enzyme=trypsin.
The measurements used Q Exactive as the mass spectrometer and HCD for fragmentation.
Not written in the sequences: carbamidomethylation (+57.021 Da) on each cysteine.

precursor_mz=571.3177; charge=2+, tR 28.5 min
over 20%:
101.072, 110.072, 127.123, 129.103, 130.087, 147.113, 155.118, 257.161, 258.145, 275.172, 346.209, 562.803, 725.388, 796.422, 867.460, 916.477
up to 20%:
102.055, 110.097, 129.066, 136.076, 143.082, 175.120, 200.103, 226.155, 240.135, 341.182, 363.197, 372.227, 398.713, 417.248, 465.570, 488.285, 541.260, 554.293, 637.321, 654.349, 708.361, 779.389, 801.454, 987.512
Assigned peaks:
ion	m/z
y1 +K	147.113
y2 +Q	275.172
y3 +A	346.209
y4 +A	417.248
y5 +A	488.285
y8 +EAL	801.454
y9 +D	916.477
y10 +A	987.512
b1 +(+26)-K	155.118
b2 +A	226.155
b3 +D	341.182
b5 +EA	541.260
b6 +L	654.349
b7 +A	725.388
b7^2	363.197
b8 +A	796.422
b8^2	398.713
b9 +A	867.460
y1-18	129.103
y1-17	130.087
y2-18	257.161
y2-17	258.145
b6-17	637.321
b7-17	708.361
b8-17	779.389
a1	127.123
precursor-17^2	562.803
internal-AA	143.082
internal-AQ	200.103
immonium Q	101.072
immonium E	102.055
Rank 1: (+26)-KADEALAAAQK (90%)
Theoretical neutral mass: 1140.6139 Da
Mass error: +6.1 ppm
Bonds covered: 9 of 10
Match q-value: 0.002
Neutral mass: 1140.621 Da
Stretches of unproven order: E4-A5